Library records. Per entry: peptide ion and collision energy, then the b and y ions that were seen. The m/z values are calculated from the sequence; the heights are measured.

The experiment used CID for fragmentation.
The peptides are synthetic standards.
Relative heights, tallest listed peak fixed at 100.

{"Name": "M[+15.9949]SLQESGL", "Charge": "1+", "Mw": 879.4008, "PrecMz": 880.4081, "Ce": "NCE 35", "peaks": [[605.260, 100.00, "b5"], [692.292, 68.99, "b6"], [476.217, 54.98, "b4"], [533.257, 39.99, "y5"], [749.313, 38.99, "b7"], [646.341, 28.00, "y6"], [348.159, 23.00, "b3"], [405.198, 10.00, "y4"], [276.155, 3.00, "y3"], [733.373, 3.00, "y7"]]}

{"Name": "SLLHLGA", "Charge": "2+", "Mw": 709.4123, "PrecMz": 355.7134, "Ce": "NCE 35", "peaks": [[510.303, 100.00, "y5"], [201.123, 38.99, "b2"], [397.219, 5.00, "y4"], [451.266, 4.00, "b4"], [260.160, 3.00, "y3"], [311.190, 3.00, "b6^2+"], [312.197, 3.00, "y6^2+"], [621.372, 3.00, "b6"], [314.207, 2.00, "b3"], [564.350, 2.00, "b5"], [147.076, 1.00, "y2"], [623.388, 1.00, "y6"]]}

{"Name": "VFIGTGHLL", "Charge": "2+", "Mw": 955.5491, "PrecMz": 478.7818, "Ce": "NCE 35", "peaks": [[710.420, 100.00, "y7"], [597.336, 62.99, "y6"], [247.144, 62.01, "b2"], [360.228, 18.01, "b3"], [355.713, 12.00, "y7^2+"], [439.266, 10.00, "y4"], [540.314, 9.00, "y5"], [220.137, 5.00, "y4^2+"], [413.235, 5.00, "b8^2+"], [417.250, 4.00, "b4"], [429.248, 4.00, "y8^2+"], [518.297, 3.00, "b5"], [825.462, 3.00, "b8"], [857.488, 3.00, "y8"], [712.378, 2.00, "b7"], [245.186, 1.00, "y2"], [382.245, 1.00, "y3"]]}

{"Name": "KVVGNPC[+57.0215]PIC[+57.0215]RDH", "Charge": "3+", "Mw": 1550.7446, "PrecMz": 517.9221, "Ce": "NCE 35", "peaks": [[662.798, 100.00, "y11^2+"], [797.372, 73.00, "y6"], [712.332, 62.99, "y12^2+"], [399.190, 31.01, "y6^2+"], [613.264, 29.00, "y10^2+"], [298.182, 24.00, "b6^2+"], [587.235, 23.00, "y4"], [698.845, 21.00, "b12^2+"], [498.303, 18.99, "b5"], [755.387, 17.00, "b7"], [527.732, 15.00, "y8^2+"], [327.239, 7.00, "b3"], [700.320, 7.00, "y5"], [584.753, 6.00, "y9^2+"], [156.077, 5.00, "y1"], [228.171, 5.00, "b2"], [483.266, 5.00, "b9^2+"], [595.356, 5.00, "b6"], [427.205, 4.00, "y3"], [641.331, 4.00, "b11^2+"], [378.197, 3.00, "b7^2+"], [426.723, 3.00, "b8^2+"], [479.205, 3.00, "y7^2+"], [1054.456, 3.00, "y8"], [271.104, 2.00, "y2"], [294.121, 2.00, "y4^2+"], [563.281, 2.00, "b10^2+"], [957.403, 1.00, "y7"]]}

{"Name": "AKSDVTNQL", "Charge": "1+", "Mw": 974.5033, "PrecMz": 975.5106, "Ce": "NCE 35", "peaks": [[844.416, 100.00, "b8"], [716.357, 42.99, "b7"], [501.267, 32.01, "b5"], [602.314, 32.01, "b6"], [776.378, 11.00, "y7"], [574.320, 9.00, "y5"], [402.198, 7.00, "b4"], [904.473, 5.00, "y8"], [475.251, 4.00, "y4"], [374.203, 3.00, "y3"], [689.346, 2.00, "y6"]]}

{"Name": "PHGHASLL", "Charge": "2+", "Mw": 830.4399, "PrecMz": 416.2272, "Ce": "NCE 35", "peaks": [[350.680, 100.00, "b7^2+"], [587.268, 21.00, "b6"], [245.186, 18.99, "y2"], [700.353, 18.01, "b7"], [500.236, 17.00, "b5"], [367.701, 15.00, "y7^2+"], [235.119, 14.00, "b2"], [294.138, 14.00, "b6^2+"], [597.336, 13.00, "y6"], [332.218, 11.00, "y3"], [429.199, 9.00, "b4"], [403.255, 6.00, "y4"], [132.102, 4.00, "y1"], [734.394, 4.00, "y7"], [540.314, 3.00, "y5"], [250.622, 2.00, "b5^2+"], [292.140, 1.00, "b3"]]}

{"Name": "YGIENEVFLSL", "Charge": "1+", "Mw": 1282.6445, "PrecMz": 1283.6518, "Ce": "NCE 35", "peaks": [[1065.525, 100.00, "b9"], [1152.557, 58.98, "b10"], [952.441, 38.99, "b8"], [805.373, 23.00, "b7"], [706.304, 8.00, "b6"], [707.397, 5.00, "y6"], [821.440, 4.00, "y7"], [578.355, 3.00, "y5"], [463.219, 2.00, "b4"]]}

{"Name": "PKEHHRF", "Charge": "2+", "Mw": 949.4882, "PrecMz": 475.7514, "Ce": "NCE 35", "peaks": [[725.348, 100.00, "y5"], [596.305, 81.98, "y4"], [459.246, 56.01, "y3"], [427.225, 52.00, "y6^2+"], [393.212, 45.00, "b6^2+"], [226.155, 35.01, "b2"], [355.198, 33.01, "b3"], [322.187, 21.00, "y2"], [629.315, 18.99, "b5"], [853.443, 7.00, "y6"], [298.656, 5.00, "y4^2+"], [492.257, 5.00, "b4"], [363.178, 3.00, "y5^2+"]]}

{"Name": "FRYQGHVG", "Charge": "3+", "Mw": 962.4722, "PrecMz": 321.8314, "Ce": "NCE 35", "peaks": [[304.177, 100.00, "b2"], [369.188, 21.00, "y4"], [408.709, 20.00, "y7^2+"], [395.193, 17.00, "b6^2+"], [312.167, 14.00, "y3"], [330.659, 13.00, "y6^2+"], [298.153, 10.00, "b4^2+"], [175.108, 4.00, "y2"], [152.592, 3.00, "b2^2+"], [467.240, 3.00, "b3"], [249.127, 2.00, "y5^2+"], [444.727, 2.00, "b7^2+"], [234.124, 1.00, "b3^2+"]]}